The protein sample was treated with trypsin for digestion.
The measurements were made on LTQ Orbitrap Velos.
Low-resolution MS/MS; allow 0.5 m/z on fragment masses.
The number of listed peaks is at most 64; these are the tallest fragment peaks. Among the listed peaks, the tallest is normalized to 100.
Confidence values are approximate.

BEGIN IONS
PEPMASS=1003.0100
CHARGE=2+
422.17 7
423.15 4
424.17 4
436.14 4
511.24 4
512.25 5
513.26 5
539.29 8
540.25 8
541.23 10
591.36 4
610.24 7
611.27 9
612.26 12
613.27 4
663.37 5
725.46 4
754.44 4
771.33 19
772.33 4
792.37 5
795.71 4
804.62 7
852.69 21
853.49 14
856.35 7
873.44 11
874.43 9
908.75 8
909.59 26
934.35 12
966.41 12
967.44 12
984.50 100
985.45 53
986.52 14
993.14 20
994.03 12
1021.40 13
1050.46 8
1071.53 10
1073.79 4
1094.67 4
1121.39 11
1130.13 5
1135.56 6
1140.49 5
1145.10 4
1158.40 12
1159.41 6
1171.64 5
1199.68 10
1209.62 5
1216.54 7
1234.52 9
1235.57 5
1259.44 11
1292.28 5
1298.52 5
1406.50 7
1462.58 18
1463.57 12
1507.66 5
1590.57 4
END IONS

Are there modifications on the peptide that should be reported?
Yes, this peptide carries carbamidomethylation on C14 and a heavy SILAC label on R16.

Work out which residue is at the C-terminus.
Arginine, i.e. R.

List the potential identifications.
LLVATTFTHSYPFC(cam)WR(+6) - 0.99

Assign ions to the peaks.
771.33 = y5, 772.33 = y5 isotope, 934.35 = y6, 966.41 = b9-H2O, 984.50 = b9, 985.45 = b9 isotope, 1021.40 = y7, 1071.53 = b10, 1140.49 = y8-H2O, 1158.40 = y8, 1159.41 = y8 isotope, 1216.54 = b11-H2O, 1234.52 = b11, 1235.57 = b11 isotope, 1259.44 = y9, 1406.50 = y10, 1507.66 = y11, 1590.57 = y12-H2O

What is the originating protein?
Isoleucine--tRNA ligase, cytoplasmic (IARS1, P41252), residues 387 to 402.

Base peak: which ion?
The peak at m/z 984.50 belongs to b9, i.e. the first 9 residues (LLVATTFTH), charge 1+.